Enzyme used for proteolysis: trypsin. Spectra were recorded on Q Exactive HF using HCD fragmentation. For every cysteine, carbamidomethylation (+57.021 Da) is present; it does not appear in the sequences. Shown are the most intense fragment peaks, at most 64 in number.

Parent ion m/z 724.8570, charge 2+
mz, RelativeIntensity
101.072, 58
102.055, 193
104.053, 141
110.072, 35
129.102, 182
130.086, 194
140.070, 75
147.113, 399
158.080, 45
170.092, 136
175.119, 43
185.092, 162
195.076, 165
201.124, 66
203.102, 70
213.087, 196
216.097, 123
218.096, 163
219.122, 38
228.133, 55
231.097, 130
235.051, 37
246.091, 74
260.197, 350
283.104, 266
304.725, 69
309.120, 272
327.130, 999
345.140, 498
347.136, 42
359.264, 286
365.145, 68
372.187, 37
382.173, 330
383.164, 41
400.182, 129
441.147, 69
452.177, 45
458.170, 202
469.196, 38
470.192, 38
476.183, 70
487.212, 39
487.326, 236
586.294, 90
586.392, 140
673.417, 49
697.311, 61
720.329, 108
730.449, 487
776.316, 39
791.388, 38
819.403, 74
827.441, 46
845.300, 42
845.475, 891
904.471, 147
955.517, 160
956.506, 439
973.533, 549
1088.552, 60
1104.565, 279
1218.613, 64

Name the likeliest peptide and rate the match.
ETNMQDGSVQVIK (high)

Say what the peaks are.
147.113 (y1); 260.197 (y2); 359.264 (y3); 487.326 (y4); 586.392 (y5); 673.417 (y6); 730.449 (y7); 845.475 (y8); 973.533 (y9); 1104.565 (y10); 1218.613 (y11); 231.097 (b2); 345.140 (b3); 476.183 (b4); 129.102 (y1-18); 130.086 (y1-17); 955.517 (y9-18); 956.506 (y9-17); 213.087 (b2-18); 327.130 (b3-18); 458.170 (b4-18); 845.300 (b8-18); 102.055 (a1); 203.102 (a2); 216.097 (internal-TN); 218.096 (internal-NM-28); 228.133 (internal-VQ); 246.091 (internal-NM); 347.136 (internal-TNM); 372.187 (internal-GSVQ); 101.072 (imm(Q)); 104.053 (imm(M))

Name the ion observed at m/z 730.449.
Assignment for m/z 730.449: y7, i.e. the last 7 residues (GSVQVIK), charge 1+.